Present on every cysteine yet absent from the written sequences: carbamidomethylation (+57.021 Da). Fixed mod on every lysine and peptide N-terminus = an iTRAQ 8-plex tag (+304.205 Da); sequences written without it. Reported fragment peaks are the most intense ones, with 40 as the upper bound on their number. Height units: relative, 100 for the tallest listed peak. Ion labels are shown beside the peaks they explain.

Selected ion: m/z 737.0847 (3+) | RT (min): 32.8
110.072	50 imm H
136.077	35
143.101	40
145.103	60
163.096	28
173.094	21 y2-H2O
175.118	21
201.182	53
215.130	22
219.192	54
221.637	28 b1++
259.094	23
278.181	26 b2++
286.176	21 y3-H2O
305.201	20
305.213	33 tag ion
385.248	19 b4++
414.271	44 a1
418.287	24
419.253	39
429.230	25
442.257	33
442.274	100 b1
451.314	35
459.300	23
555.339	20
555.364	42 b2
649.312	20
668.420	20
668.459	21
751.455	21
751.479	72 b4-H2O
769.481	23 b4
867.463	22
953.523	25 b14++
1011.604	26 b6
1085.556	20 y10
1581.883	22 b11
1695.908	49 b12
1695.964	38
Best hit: HLLTIEIDEGRNPILAT - high
PTMs: only the fixed ones | Formula: C91[13C]7H165N26[15N]O30 | Intensity explained: 47% | Backbone bonds with an ion: 8 of 16 | Neutral mass: 2208.232 Da | Residues whose order the peaks leave open: L3-T4, I5-E6, D8-R11, P13-I14, L15-T17

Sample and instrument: Species: Arachis hypogaea. Recorded for this sample: run type: fraction series; material: shell; extract: high-pH reversed-phase peptide fraction; itraq channels: mixed treatment conditions. Peptides were produced with trypsin as the protease. Run on TripleTOF 5600.